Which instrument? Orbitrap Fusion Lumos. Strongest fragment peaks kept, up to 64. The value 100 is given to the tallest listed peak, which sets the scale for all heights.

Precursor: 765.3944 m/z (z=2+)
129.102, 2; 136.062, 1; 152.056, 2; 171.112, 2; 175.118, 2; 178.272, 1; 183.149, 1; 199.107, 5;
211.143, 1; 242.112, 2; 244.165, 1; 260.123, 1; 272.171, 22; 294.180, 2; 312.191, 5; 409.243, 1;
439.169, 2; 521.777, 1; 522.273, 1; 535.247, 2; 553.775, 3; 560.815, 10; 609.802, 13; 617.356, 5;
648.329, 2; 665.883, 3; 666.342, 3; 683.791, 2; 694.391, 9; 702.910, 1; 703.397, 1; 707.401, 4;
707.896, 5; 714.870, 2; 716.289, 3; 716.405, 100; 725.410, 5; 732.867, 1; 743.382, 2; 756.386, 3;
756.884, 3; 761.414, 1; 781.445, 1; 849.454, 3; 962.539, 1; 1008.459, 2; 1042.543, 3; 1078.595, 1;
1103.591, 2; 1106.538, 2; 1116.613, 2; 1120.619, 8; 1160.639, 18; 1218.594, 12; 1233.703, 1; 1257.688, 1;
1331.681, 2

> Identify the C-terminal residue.
Arginine, symbol R.

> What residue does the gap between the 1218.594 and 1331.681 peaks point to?
The spacing of 113.087 matches leucine or isoleucine (L/I), whose residue mass is 113.084.

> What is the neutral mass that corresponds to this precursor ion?
Take the m/z, subtract 1.00728, multiply what remains by 2, and you get 1528.774 Da.

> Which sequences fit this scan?
- TPLPIENVRAS[Phospho]PR 99%

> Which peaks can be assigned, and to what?
171.11: a2 | 175.12: y1 | 183.15: int PL-CO | 199.11: b2 | 211.14: int PL | 272.17: y2 | 294.18: b3-H2O | 312.19: b3 | 409.24: b4 | 439.17: y3 | 560.82: y10-H3PO4 2+ | 609.80: y10 2+ | 617.36: y11-H3PO4 2+ | 665.88: y12-H3PO4 2+ | 666.34: y11 2+ | 714.87: y12 2+ | 716.41: parent-H3PO4 2+ | 756.39: parent-H2O 2+ | 756.88: parent-NH3 2+ | 781.45: y7-H3PO4 | 1008.46: y8 | 1120.62: y10-H3PO4 | 1160.64: b11-H3PO4 | 1218.59: y10 | 1233.70: y11-H3PO4 | 1257.69: b12-H3PO4 | 1331.68: y11

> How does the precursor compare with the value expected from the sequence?
The theoretical value, m/z 765.3954, yields a relative error of -1.3 ppm.

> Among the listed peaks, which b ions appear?
b2, b3 and b4.

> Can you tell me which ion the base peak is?
The identity of the m/z 716.405 peak is parent-H3PO4 2+: the whole peptide after loss of phosphoric acid.

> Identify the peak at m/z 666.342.
m/z 666.342 represents y11 2+, namely the last 11 residues (LPIENVRASPR), charge 2+.